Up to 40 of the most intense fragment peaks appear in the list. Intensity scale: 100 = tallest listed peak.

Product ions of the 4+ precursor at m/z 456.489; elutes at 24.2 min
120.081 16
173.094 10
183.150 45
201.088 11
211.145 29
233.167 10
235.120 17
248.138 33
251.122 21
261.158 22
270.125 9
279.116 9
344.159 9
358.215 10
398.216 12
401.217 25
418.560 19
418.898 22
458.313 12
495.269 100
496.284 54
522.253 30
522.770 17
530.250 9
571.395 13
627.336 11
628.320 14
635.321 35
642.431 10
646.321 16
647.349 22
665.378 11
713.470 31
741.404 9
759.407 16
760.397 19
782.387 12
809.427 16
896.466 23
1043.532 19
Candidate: EWNEGKVPHVFVPER
Certainty: 60%
Could also be: other - 40%
Neutral mass: 1821.927 Da
Peak annotations: Imm-F = 120.081 | y3 = 401.217 | b9-H2O++ = 530.250 | y5 = 647.349 | b13++ = 760.397
Probable second peptide in the scan: IPIFSGSGLPHNK/3 at m/z 456.26, with b2 = 211.145 | y2 = 261.158 | y3 = 398.216 | y4 = 495.269 | y6 = 665.378 | b8 = 759.407 | y8 = 809.427 | y10 = 1043.532

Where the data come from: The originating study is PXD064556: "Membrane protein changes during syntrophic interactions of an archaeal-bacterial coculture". The study covers Nitratidesulfovibrio vulgaris str. Hildenborough and Methanococcus maripaludis S2. Recorded for this sample: material: whole cells; medium: CCMA medium, anaerobic, 37 °C; time: stationary phase. For digestion, trypsin was used. Acquisition: HCD on Orbitrap Exploris 480.